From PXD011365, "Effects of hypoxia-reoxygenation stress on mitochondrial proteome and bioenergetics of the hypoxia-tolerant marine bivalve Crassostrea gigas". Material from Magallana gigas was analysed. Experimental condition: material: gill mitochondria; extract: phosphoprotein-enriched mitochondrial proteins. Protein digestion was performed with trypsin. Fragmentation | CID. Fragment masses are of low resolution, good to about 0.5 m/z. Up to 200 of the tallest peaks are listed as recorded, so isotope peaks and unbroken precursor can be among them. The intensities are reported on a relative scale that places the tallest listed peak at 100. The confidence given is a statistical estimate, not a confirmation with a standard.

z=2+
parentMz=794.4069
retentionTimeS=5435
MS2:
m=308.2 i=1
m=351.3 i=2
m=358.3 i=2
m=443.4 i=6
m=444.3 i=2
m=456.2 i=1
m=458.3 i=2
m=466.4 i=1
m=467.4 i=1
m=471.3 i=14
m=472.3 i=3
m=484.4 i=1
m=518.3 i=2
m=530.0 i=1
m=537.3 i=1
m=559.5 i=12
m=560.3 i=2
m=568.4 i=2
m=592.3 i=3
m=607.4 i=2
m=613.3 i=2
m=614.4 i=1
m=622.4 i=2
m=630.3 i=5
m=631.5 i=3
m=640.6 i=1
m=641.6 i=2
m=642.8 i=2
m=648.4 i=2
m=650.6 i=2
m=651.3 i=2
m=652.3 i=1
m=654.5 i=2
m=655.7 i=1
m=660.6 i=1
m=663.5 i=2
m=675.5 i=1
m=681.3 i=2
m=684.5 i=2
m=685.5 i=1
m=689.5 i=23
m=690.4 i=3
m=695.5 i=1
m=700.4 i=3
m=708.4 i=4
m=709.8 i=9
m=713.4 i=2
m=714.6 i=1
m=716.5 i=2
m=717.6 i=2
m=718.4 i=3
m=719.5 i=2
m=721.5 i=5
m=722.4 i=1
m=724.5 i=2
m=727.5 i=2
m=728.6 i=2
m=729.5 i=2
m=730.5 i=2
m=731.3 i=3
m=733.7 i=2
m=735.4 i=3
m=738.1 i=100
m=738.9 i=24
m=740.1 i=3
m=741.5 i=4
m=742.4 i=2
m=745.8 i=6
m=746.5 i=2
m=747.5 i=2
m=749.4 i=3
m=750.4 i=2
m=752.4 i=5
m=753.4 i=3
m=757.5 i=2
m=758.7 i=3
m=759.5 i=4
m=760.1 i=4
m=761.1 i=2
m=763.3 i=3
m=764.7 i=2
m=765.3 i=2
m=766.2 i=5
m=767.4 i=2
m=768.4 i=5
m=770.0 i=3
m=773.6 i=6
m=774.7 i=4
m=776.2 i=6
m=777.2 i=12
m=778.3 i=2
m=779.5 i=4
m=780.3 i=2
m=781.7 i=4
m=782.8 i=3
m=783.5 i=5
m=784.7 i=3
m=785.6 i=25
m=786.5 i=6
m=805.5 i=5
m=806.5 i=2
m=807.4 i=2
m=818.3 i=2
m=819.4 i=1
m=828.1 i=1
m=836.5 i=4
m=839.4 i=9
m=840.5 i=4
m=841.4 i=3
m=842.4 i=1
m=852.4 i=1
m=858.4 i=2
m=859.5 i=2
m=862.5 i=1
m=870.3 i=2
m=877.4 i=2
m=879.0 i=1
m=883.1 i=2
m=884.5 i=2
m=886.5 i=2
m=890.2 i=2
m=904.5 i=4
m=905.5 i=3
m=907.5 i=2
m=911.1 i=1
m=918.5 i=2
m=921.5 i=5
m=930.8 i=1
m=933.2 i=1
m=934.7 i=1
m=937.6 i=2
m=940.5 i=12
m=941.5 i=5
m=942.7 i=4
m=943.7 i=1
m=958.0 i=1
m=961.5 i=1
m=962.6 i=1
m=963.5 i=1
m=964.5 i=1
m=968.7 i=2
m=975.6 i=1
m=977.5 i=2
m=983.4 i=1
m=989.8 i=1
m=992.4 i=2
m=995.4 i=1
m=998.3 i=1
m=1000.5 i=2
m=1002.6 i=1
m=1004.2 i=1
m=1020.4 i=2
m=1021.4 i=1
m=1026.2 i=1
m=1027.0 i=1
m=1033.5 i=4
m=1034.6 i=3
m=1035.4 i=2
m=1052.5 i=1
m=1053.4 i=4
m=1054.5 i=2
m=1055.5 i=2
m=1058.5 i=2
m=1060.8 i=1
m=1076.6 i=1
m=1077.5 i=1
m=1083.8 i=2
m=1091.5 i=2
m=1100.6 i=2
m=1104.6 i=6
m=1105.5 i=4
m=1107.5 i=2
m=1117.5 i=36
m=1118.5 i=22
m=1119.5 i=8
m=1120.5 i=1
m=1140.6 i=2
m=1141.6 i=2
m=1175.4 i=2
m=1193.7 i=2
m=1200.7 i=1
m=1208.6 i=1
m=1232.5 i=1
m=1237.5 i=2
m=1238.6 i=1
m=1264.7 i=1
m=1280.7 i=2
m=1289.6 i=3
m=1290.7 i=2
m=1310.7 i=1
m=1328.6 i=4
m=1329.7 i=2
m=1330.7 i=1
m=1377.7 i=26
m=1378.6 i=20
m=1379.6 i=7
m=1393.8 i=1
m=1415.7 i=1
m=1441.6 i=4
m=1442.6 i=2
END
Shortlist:
1. LPPYPGTDC[Carbamidomethyl]VVELK, 95%
Elemental formula: C72H114N16O22S; Precursor mass error: -1.4 ppm; Bonds covered: 7 of 13; Observed mass: 1586.799 Da; Stretches of unproven order: P3-Y4, G6-D8, C9-E12
Fragment assignments:
| m/z | ion |
|---|---|
| 747.5 | y6 |
| 1020.4 | y9 |
| 1117.5 | y10 |
| 559.5 | y10(2+) |
| 1377.7 | y12 |
| 689.5 | y12(2+) |
| 738.1 | y13(2+) |
| 471.3 | b4 |
| 1328.6 | b12 |
| 1441.6 | b13 |
| 708.4 | b7-H2O |
| 785.6 | precursor-H2O(2+) |
| 472.3 | b4 M+1 |
| 1021.4 | y9 M+1 |
| 1118.5 | y10 M+1 |
| 1329.7 | b12 M+1 |
| 1378.6 | y12 M+1 |
| 1442.6 | b13 M+1 |